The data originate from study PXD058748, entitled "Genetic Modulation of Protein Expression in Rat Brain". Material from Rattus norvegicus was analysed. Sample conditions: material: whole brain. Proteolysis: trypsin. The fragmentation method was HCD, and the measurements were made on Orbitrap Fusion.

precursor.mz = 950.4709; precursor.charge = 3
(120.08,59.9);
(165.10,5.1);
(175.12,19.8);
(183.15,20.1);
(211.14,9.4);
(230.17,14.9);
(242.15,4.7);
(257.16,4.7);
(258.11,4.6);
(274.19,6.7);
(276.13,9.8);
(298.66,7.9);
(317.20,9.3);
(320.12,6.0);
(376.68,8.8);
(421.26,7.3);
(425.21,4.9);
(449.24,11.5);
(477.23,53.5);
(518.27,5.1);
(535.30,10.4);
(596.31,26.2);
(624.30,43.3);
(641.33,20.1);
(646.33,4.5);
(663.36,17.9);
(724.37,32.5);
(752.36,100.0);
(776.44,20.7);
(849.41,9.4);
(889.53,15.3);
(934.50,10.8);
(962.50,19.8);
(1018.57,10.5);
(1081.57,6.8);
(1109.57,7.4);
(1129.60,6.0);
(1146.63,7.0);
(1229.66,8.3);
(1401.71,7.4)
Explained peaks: 120.08 Imm-F | 175.12 y1 | 183.15 PL-CO internal | 211.14 PL internal | 230.17 cleaved tag | 242.15 IQ internal | 257.16 y2-NH3 | 258.11 QE internal | 274.19 y2 | 276.13 FQ internal | 317.20 b1 | 320.12 FGD internal | 421.26 y3 | 449.24 a2 | 477.23 b2 | 518.27 y4-NH3 | 535.30 y4 | 596.31 a3 | 624.30 b3 | 646.33 y5-NH3 | 663.36 y5 | 724.37 a4 | 752.36 b4 | 776.44 y6 | 849.41 b5 | 889.53 y7 | 934.50 a6 | 962.50 b6 | 1018.57 y8 | 1081.57 a7 | 1109.57 b7 | 1129.60 y9-NH3 | 1146.63 y9 | 1229.66 y10-CH4SO | 1401.71 y12-CH4SO
Top candidate: (+229.16)-SC(+57.02)FQPLFQFGDM(+15.99)QEIIQNFVR - 0.99
Elemental formula: C126[13C]4H194N31[15N]O36S2 | Precursor mass error: +1.0 ppm | Matched intensity: 93% | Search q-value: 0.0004 | Taxon: Rattus norvegicus | Residues the ladder does not order: Q8-M12